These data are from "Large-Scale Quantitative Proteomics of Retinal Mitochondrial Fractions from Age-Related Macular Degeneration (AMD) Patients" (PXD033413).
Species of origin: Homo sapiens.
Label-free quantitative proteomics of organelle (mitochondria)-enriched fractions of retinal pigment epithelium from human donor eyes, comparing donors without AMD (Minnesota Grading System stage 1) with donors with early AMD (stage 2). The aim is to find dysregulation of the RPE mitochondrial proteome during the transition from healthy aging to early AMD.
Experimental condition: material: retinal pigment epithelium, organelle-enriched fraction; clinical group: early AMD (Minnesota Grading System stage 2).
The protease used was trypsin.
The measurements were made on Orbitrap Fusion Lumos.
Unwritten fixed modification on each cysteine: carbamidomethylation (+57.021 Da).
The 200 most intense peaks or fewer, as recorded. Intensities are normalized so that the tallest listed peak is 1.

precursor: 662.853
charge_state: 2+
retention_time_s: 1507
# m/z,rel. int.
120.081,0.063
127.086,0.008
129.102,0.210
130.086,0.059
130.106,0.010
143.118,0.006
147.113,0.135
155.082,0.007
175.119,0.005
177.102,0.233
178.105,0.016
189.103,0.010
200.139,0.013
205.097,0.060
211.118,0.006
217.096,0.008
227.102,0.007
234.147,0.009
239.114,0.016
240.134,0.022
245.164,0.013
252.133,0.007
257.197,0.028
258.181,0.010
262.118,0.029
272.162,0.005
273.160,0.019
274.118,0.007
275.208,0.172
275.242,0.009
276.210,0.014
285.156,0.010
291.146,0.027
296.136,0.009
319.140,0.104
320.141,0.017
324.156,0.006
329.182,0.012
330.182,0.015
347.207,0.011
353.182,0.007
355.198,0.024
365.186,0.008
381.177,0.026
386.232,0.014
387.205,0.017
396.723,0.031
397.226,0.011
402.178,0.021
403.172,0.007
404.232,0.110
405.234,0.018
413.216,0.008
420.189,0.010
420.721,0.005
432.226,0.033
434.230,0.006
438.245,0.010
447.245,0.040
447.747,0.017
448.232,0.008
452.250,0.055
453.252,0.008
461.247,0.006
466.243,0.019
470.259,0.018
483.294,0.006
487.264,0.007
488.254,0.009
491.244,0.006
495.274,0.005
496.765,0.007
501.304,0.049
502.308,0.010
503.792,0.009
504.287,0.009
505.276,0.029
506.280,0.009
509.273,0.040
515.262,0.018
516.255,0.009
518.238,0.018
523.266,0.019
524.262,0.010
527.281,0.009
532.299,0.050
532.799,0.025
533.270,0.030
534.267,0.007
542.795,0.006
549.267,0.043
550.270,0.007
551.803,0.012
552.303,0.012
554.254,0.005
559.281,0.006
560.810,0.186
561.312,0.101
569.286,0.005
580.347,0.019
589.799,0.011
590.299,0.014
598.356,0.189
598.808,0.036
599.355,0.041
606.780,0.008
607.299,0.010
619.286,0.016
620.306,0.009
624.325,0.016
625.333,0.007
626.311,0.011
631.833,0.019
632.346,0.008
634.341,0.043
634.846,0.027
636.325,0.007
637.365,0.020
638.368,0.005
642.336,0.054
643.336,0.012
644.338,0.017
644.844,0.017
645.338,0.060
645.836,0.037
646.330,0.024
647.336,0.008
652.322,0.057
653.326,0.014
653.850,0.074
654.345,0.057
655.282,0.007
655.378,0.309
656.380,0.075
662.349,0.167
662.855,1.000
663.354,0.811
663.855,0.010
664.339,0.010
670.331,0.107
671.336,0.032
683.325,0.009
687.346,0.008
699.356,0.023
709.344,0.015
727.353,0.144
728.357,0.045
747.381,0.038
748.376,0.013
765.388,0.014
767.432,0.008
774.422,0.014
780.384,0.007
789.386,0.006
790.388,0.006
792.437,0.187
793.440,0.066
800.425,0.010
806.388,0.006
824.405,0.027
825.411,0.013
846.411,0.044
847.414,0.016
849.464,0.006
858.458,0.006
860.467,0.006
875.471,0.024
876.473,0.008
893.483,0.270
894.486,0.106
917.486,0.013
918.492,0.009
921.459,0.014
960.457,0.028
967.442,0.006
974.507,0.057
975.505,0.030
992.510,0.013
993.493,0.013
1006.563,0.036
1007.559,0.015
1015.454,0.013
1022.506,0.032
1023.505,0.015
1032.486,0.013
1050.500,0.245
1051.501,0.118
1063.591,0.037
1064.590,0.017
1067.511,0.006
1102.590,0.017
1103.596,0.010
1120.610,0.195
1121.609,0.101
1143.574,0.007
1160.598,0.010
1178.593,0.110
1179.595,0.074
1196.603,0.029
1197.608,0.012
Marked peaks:
120.081: F immonium
127.086: internal-GP-CO
129.102: y1-H2O
130.086: y1-NH3
130.106: y1-H2O isotope
147.113: y1
155.082: internal-GP
177.102: a2
178.105: a2 isotope
205.097: b2
211.118: internal-TH-CO
227.102: internal-PE
239.114: internal-TH
252.133: internal-GPP
257.197: y2-H2O
258.181: y2-NH3
262.118: b3
272.162: internal-GIT
275.208: y2
276.210: y2 isotope
291.146: a4
296.136: internal-THG
319.140: b4
320.141: b4 isotope
324.156: internal-PPE
329.182: internal-GGIT
355.198: internal-PEK
381.177: internal-GPPE
396.723: y7++
397.226: y7++ isotope
404.232: a5
405.234: a5 isotope
432.226: b5
438.245: y8-H2O++
447.245: y8++
447.747: y8++ isotope
452.250: internal-PPEK
453.252: internal-PPEK isotope
483.294: y4-H2O
495.274: y9-NH3++
501.304: y4
502.308: y4 isotope
503.792: y9++
505.276: a6
506.280: a6 isotope
515.262: b6-H2O
532.299: y10++
532.799: y10++ isotope
533.270: b6
551.803: y11-H2O++
552.303: y11-H2O++ isotope
560.810: y11++
561.312: y11++ isotope
580.347: y5-H2O
589.799: b12++
590.299: b12++ isotope
598.356: y5
599.355: y5 isotope
634.341: y12++
634.846: y12++ isotope
637.365: y6-H2O
638.368: y6-H2O isotope
642.336: a7
643.336: a7 isotope
652.322: b7-H2O
653.326: b7-H2O isotope
653.850: p-H2O++
655.378: y6
656.380: y6 isotope
662.855: p++
663.354: p++ isotope
663.855: p++ 2nd isotope
670.331: b7
671.336: b7 isotope
699.356: a8
709.344: b8-H2O
727.353: b8
728.357: b8 isotope
774.422: y7-H2O
792.437: y7
793.440: y7 isotope
806.388: b9-H2O
824.405: b9
825.411: b9 isotope
875.471: y8-H2O
876.473: y8-H2O isotope
893.483: y8
894.486: y8 isotope
921.459: b10
1006.563: y9
1007.559: y9 isotope
1022.506: a11
1023.505: a11 isotope
1032.486: b11-H2O
1050.500: b11
1051.501: b11 isotope
1063.591: y10
1064.590: y10 isotope
1120.610: y11
1121.609: y11 isotope
1178.593: b12
1179.595: b12 isotope
Proposed sequence: GFGGITHGPPEKK
Estimated probability: 99%
PTMs: none
Explained intensity: 82%
Source protein: Very long-chain specific acyl-CoA dehydrogenase, mitochondrial (ACADVL, P49748)
Protein positions: 287-299
Organism: Homo sapiens
Stretches of unproven order: none
Probably co-isolated: LDHCLQEASPR (2+, m/z 663.32): y1 175.119, y5 559.281, y6 687.346, y7 800.425, y8 960.457